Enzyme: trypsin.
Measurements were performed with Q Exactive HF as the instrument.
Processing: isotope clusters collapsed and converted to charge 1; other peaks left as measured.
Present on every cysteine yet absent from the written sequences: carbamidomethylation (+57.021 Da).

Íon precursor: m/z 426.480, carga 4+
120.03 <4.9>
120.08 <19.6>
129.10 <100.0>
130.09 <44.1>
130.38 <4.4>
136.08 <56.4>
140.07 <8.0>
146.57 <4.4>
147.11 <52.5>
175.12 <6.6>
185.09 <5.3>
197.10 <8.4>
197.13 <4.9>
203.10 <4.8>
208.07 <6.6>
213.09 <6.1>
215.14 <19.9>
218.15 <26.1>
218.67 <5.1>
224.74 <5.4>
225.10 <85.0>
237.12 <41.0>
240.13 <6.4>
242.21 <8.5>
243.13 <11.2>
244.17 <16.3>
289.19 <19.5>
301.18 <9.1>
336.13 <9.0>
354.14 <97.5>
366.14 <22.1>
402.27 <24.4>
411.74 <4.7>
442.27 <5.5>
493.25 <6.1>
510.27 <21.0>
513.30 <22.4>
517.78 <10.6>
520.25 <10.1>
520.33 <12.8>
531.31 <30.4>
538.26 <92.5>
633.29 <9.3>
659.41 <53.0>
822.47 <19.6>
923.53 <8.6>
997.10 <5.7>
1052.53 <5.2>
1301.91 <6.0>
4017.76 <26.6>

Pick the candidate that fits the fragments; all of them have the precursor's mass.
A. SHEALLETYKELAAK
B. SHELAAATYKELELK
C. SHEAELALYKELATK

The answer is A, SHEALLETYKELAAK.

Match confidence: 0.99
Ions assigned: 129.10 y1-H2O, 130.09 y1-NH3, 136.08 imm(Y), 147.11 y1, 197.10 a2, 215.14 int LE-CO, 218.15 y2, 225.10 b2, 243.13 int LE, 289.19 y3, 336.13 b3-H2O, 354.14 b3, 402.27 y4, 411.74 y7++, 442.27 int KELA, 510.27 a5, 513.30 y5-H2O, 517.78 y9-H2O++, 520.25 b5-H2O, 531.31 y5, 538.26 b5, 659.41 y6, 822.47 y7, 923.53 y8